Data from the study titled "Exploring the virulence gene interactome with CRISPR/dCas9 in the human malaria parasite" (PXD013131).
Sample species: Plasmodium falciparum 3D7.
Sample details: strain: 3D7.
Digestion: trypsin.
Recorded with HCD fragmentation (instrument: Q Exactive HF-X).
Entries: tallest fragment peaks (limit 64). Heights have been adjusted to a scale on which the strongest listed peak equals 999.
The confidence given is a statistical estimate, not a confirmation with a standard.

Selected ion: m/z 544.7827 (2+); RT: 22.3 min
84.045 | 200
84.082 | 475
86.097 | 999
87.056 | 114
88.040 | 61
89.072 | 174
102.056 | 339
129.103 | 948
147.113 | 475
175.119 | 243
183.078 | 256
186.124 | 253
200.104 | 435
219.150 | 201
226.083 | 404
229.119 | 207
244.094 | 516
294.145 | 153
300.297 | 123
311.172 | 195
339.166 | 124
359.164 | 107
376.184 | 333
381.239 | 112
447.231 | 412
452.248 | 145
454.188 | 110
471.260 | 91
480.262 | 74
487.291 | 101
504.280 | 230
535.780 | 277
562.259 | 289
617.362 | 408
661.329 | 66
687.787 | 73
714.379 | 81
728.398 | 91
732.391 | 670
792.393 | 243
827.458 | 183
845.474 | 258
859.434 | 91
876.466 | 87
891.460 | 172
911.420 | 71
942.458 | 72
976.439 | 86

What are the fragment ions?
y(1) +K	147.113
y(3) +ND	376.184
y(4) +K	504.280
y(5) +L	617.362
y(6) +D	732.391
y(7) +I	845.474
y(8)(2+) +N	480.262
b(2) +EN	244.094
b(8)	942.458
y(1)-18	129.103
y(6)-18	714.379
y(7)-18	827.458
y(8)-18(2+)	471.260
b(2)-18	226.083
b(3)-18	339.166
a(1)	102.056
p-18(2+)	535.780
ID internal	229.119
imm E-18	84.045
imm K-17	84.082
imm L/I	86.097
imm N	87.056
imm D	88.040

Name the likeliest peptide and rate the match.
  ENIDLKNDK	almost certain

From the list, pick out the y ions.
y1, y3, y4, y5, y6, y7 and y8.